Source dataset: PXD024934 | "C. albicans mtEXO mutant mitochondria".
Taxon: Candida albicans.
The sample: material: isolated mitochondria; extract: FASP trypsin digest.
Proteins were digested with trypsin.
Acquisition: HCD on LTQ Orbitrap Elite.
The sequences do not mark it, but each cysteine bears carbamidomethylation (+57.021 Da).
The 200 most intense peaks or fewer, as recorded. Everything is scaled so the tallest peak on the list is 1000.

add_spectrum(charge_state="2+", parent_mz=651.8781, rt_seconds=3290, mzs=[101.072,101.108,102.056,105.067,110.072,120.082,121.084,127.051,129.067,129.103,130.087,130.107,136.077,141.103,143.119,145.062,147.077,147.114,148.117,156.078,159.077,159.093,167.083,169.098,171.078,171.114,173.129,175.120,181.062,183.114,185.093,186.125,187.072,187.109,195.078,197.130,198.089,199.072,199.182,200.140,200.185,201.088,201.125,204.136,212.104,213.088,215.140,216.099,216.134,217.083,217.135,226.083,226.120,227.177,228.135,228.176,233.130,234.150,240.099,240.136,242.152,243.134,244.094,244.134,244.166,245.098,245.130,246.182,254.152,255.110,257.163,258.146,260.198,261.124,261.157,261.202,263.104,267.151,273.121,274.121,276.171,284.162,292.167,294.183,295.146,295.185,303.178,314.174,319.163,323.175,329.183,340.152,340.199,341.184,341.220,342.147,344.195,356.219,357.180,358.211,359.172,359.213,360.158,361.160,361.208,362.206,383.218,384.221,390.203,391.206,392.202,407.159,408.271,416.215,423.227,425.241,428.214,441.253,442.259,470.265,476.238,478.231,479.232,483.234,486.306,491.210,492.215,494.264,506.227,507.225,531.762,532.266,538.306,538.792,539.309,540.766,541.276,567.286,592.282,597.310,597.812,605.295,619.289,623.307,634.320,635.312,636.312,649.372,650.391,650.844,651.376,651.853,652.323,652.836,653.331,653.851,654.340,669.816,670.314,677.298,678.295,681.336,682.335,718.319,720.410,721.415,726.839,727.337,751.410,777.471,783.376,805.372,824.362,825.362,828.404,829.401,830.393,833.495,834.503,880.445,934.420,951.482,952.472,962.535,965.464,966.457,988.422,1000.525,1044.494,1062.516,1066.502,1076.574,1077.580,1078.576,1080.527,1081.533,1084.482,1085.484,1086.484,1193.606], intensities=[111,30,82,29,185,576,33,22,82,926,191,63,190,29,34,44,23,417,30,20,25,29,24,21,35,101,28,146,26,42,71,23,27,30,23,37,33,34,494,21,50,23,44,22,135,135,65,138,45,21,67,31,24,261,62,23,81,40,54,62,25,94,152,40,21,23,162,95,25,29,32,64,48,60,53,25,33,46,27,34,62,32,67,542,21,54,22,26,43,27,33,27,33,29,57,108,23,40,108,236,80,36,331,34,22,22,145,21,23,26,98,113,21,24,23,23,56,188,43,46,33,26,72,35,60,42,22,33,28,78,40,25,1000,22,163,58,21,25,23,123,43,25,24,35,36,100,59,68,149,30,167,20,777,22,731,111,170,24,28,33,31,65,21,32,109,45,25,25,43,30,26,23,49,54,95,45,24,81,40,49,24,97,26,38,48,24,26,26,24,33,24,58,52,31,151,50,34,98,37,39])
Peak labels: 147.114 (y1); 261.157 (y2); 358.211 (y3); 486.306 (y4); 649.372 (y5); 720.410 (y6); 833.495 (y7); 962.535 (y8); 1076.574 (y9); 538.792 (y9++); 227.177 (b2); 341.220 (b3); 470.265 (b4); 129.103 (y1-H2O); 130.087 (y1-NH3); 340.199 (y3-H2O); 341.184 (y3-NH3); 199.182 (a2); 314.174 (int. ELA); 357.180 (int. LNE); 428.214 (int. NELA); 101.108 (immonium K); 102.056 (immonium E); 136.077 (immonium Y); 130.107 (y1-H2O iso1); 148.117 (y1 iso1); 200.185 (a2 iso1); 359.213 (y3 iso1); 721.415 (y6 iso1); 834.503 (y7 iso1); 1077.580 (y9 iso1); 1078.576 (y9 iso2)
Rank 1: LLNELAYKPNK (confidence 99%)
Theoretical neutral mass: 1301.7343 Da | Explained intensity: 25% | Source protein: Cytochrome c oxidase subunit (COX13, Q5ALV9) | Protein positions: 23-33 | Observed mass: 1301.742 Da